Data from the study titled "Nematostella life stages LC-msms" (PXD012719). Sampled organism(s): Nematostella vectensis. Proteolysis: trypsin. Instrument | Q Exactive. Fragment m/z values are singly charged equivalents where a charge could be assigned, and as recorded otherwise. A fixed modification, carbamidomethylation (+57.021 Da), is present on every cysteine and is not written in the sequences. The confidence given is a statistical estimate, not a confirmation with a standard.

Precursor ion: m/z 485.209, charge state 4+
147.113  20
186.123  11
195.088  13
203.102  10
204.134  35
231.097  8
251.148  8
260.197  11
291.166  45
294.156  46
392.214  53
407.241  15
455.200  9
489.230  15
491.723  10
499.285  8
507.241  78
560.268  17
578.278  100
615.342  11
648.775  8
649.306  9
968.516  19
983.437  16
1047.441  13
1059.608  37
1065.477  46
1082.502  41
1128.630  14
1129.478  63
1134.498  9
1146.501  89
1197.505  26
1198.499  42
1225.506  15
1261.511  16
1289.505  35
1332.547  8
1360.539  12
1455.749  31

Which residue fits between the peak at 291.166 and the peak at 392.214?
gap=101.048; residue=threonine (T); residue mass=101.048

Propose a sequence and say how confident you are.
  VGHIGDKCDM(ox)CAADTSGK	0.99

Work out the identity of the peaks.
{"147.113": "y1", "186.123": "y2-H2O", "195.088": "internal GH", "204.134": "y2", "251.148": "internal HI", "291.166": "y3", "294.156": "b3", "392.214": "y4", "407.241": "b4", "489.230": "y5-H2O", "491.723": "b9^2", "507.241": "y5", "560.268": "y6-H2O", "578.278": "y6", "1065.477": "b10-CH4SO", "1129.478": "b10", "1225.506": "b11-CH4SO", "1261.511": "a11", "1289.505": "b11", "1332.547": "a12", "1360.539": "b12"}

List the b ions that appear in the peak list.
b3, b4, b9, b10, b11 and b12.

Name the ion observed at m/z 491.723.
The ion b9^2 gives the peak at m/z 491.723; it corresponds to the first 9 residues (VGHIGDKCD), charge 2+.

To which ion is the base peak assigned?
m/z 578.278 is due to y6, that is, the last 6 residues (ADTSGK), charge 1+.

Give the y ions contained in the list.
y1, y2, y3, y4, y5 and y6.